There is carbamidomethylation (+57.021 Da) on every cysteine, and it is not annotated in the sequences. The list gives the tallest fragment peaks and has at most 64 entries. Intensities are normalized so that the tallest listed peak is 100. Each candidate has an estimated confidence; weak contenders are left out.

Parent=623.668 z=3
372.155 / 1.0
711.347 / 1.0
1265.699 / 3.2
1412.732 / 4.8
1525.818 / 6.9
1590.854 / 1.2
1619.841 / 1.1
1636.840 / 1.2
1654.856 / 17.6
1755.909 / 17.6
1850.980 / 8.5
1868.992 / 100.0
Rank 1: ITELM(+15.99)QVLK(+86.04)DLNHGR, very low
Neutral mass: 1867.982 Da
Fragment annotation:
711.347: y6
1265.699: y10
1412.732: y11
1525.818: y12
1654.856: y13
1755.909: y14
1590.854: y13-CH4SO
1636.840: y13-H2O
1619.841: b13-H2O
1868.992: parent

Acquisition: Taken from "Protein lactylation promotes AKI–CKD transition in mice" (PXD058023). The sample derives from Mus musculus. Conditions of this sample: material: kidney. The proteins underwent trypsin digestion. Instrument for these spectra: timsTOF Pro. These are deconvoluted peaks, so an ion of higher charge, the precursor included, can appear at its 1+ m/z.